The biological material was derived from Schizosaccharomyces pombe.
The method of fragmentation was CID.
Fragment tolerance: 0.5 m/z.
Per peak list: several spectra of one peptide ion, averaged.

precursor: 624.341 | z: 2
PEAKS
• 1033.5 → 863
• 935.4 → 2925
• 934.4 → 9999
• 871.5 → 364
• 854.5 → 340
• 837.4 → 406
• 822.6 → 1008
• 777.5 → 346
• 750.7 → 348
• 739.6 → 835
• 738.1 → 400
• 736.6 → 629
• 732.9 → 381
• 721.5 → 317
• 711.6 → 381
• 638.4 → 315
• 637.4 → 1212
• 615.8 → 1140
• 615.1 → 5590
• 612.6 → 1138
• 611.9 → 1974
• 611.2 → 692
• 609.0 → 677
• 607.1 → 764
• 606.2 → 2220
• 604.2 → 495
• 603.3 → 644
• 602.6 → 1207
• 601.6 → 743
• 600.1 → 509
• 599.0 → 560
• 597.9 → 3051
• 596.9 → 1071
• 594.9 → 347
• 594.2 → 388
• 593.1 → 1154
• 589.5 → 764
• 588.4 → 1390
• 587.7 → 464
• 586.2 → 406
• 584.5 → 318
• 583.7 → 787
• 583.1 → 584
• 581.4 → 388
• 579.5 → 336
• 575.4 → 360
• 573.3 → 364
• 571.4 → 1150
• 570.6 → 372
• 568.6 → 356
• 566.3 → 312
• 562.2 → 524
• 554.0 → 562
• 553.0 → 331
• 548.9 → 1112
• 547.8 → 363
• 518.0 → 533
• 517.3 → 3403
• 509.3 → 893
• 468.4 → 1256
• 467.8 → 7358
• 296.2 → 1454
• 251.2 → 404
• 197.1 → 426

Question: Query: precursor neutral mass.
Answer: 1246.667 Da, obtained as 2 × (m/z − 1.00728).

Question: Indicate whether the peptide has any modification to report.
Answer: No, nothing to report.

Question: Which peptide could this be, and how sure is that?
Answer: {"ITVPTVQGNYR": 0.99}

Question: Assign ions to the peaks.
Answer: 509.3 is y4, 637.4 is y5, 837.4 is y7, 934.4 is y8, 467.8 is y8^2+, 1033.5 is y9, 517.3 is y9^2+, 739.6 is b7, 197.1 is b2-H2O, 296.2 is b3-H2O, 721.5 is b7-H2O, 615.1 is prec-H2O^2+, 638.4 is y5 iso1, 935.4 is y8 iso1

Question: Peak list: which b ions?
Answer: b7.